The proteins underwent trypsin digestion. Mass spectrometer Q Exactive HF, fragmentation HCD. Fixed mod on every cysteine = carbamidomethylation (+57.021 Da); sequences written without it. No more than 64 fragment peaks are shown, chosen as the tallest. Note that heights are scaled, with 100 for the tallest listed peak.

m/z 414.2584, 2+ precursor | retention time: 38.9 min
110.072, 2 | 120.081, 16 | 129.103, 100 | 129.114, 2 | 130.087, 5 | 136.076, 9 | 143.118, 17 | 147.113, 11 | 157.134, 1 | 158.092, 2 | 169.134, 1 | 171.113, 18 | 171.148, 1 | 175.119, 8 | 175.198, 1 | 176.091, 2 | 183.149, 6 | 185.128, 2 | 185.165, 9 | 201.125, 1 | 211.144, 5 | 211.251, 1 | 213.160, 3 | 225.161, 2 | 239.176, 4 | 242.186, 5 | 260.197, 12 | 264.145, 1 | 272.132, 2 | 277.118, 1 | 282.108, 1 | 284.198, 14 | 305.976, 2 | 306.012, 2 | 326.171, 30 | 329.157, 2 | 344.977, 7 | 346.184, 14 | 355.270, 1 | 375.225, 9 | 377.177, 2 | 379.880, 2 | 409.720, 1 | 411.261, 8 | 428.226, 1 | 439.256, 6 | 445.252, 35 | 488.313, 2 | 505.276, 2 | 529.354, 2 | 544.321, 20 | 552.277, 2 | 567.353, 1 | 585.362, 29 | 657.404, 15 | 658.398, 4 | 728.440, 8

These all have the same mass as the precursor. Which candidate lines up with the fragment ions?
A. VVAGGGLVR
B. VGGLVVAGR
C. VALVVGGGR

C fits best. Matched b and y ions stand at 2 for A, 2 for B and 8 for C.

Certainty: very high
Ion assignments:
- y1+, 175.12
- y4+, 346.18
- y5+, 445.25
- y6+, 544.32
- y7+, 657.40
- y8+, 728.44
- b2+, 171.11
- b3+, 284.20
- y1-NH3+, 158.09
- y3-NH3+, 272.13
- y4-NH3+, 329.16
- y5-NH3+, 428.23
- a2+, 143.12
- immonium R, 129.11